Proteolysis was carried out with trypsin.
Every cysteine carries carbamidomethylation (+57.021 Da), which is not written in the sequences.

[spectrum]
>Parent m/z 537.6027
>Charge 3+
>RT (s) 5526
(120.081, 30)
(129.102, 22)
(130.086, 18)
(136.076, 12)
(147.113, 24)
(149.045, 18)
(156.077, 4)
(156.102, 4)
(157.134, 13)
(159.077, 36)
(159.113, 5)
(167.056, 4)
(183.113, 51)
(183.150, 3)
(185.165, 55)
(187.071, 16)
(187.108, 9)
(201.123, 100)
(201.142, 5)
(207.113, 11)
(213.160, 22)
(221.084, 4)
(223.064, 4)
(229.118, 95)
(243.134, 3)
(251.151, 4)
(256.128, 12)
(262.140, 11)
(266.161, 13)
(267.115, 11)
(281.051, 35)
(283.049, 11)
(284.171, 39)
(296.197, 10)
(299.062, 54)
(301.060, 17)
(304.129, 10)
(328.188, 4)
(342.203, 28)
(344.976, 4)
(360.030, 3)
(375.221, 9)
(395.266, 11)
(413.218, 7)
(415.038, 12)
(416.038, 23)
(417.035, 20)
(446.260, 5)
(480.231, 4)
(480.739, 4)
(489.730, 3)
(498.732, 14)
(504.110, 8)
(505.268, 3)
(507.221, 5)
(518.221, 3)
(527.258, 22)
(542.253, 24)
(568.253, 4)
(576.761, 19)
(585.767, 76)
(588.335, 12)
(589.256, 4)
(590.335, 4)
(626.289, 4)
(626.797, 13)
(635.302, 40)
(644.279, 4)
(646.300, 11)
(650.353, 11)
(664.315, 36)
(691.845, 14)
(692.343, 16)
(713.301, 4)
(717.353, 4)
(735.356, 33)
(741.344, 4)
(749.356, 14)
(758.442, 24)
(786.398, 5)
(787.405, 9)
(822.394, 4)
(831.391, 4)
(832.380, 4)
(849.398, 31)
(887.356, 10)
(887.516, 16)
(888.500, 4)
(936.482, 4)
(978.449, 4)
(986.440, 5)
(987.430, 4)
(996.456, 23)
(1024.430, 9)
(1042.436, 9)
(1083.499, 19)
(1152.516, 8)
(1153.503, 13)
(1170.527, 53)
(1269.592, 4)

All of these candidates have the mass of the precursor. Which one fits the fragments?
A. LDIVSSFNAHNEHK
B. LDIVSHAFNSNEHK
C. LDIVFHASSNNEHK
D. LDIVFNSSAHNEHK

Option A: LDIVSSFNAHNEHK. Match counts for b and y ions: 20 for A, 16 for B, 15 for C and 17 for D.

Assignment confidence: 0.99
Assigned peaks: 120.081 = imm F, 129.102 = y1-H2O, 130.086 = y1-NH3, 147.113 = y1, 159.113 = int. VS-CO, 185.165 = int. IV-CO, 187.108 = int. VS, 201.123 = a2, 207.113 = y3²⁺, 213.160 = int. IV, 229.118 = b2, 266.161 = y2-H2O, 284.171 = y2, 328.188 = int. DIV, 342.203 = b3, 413.218 = y3, 489.730 = y8-H2O²⁺, 498.732 = y8²⁺, 527.258 = y4, 542.253 = y9²⁺, 576.761 = y10-H2O²⁺, 585.767 = y10²⁺, 635.302 = y11²⁺, 646.300 = y5-H2O, 664.315 = y5, 691.845 = y12²⁺, 692.343 = y12²⁺ isotope, 735.356 = y6, 749.356 = y13²⁺, 831.391 = y7-H2O, 849.398 = y7, 978.449 = y8-H2O, 996.456 = y8, 1083.499 = y9, 1152.516 = y10-H2O, 1153.503 = y10-NH3, 1170.527 = y10, 1269.592 = y11